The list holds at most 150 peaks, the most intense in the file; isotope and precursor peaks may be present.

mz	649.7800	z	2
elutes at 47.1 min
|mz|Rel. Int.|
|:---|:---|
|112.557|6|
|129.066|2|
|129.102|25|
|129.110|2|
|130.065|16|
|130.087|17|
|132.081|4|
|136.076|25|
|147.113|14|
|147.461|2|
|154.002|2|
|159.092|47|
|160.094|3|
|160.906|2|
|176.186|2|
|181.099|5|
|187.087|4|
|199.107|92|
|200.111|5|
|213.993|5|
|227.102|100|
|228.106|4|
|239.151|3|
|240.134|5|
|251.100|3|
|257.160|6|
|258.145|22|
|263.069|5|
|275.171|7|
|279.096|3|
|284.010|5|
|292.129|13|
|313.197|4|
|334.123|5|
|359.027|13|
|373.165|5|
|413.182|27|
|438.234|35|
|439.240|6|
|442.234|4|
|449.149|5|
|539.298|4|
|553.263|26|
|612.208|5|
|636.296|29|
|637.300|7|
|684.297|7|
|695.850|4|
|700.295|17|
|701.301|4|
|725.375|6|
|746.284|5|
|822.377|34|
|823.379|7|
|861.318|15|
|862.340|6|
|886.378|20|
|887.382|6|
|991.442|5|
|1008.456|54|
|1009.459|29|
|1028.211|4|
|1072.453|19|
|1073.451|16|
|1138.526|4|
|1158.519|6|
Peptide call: PEWWM[Oxidation]DYQK
Chance of being right: 99%
Mods: oxidation on M5; Formula: C61H79N13O17S; Error: +1.3 ppm; Intensity explained: 84%; Bond coverage: 7 of 8; Protein: Proenkephalin-A (PENK, P01210); Organism: Homo sapiens; Measured neutral mass: 1297.545 Da
Ions assigned: y1-H2O = 129.102, y1-NH3 = 130.087, imm(Y) = 136.076, y1 = 147.113, imm(W) = 159.092, imm(W) 13C = 160.094, a2 = 199.107, a2 13C = 200.111, b2 = 227.102, b2 13C = 228.106, y2-H2O = 257.160, y2-NH3 = 258.145, int M[Oxidation]D = 263.069, y2 = 275.171, int DY = 279.096, int YQ = 292.129, int WM[Oxidation] = 334.123, int WW = 373.165, b3 = 413.182, y3 = 438.234, y3 13C = 439.240, int WM[Oxidation]D = 449.149, y4 = 553.263, int WM[Oxidation]DY = 612.208, y5-CH4SO = 636.296, y5-CH4SO 13C = 637.300, y5 = 700.295, y5 13C = 701.301, y6-CH4SO = 822.377, y6-CH4SO 13C = 823.379, b6 = 861.318, y6 = 886.378, y6 13C = 887.382, y7-CH4SO = 1008.456, y7-CH4SO 13C = 1009.459, y7 = 1072.453, y7 13C = 1073.451

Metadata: The sample material stems from Homo sapiens. The peptides result from digestion with trypsin. Ion dissociation was performed by HCD.